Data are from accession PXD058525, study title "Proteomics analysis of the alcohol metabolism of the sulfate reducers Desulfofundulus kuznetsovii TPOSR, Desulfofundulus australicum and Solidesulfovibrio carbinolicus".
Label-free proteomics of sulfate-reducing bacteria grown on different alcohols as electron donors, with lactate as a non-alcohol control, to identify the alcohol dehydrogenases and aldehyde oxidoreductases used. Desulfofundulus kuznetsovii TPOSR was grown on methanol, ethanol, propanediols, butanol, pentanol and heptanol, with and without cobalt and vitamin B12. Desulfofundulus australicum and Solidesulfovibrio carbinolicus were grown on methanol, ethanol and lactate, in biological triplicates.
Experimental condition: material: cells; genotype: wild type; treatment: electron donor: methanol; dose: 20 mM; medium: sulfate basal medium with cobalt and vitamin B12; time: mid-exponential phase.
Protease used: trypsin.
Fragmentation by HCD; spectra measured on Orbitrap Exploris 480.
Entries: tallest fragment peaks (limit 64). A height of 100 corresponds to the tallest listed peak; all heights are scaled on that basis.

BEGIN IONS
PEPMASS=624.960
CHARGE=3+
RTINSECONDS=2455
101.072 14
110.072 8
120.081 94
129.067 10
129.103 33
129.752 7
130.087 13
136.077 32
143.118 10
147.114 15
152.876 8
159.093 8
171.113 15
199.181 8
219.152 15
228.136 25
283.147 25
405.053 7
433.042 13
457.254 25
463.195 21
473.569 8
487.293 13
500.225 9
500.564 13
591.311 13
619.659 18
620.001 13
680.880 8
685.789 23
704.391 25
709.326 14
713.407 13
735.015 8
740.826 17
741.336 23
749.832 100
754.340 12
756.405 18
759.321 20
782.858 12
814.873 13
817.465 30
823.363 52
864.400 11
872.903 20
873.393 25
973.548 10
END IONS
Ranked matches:
1. GAVFPASQELFSYAYGK plus a calcium ion in place of two protons (+37.947 Da), site not determined [speculative]
Measured neutral mass: 1871.858 Da
Assignments:
mz,ion
101.072,a2
120.081,imm F
129.067,b2
129.103,y1-H2O
130.087,y1-NH3
136.077,imm Y
143.118,int(AV-CO)
147.114,y1
171.113,int(AV)
228.136,b3
740.826,y13-H2O++
741.336,y13-NH3++
749.832,y13++
823.363,y14++
864.400,y15-NH3++
872.903,y15++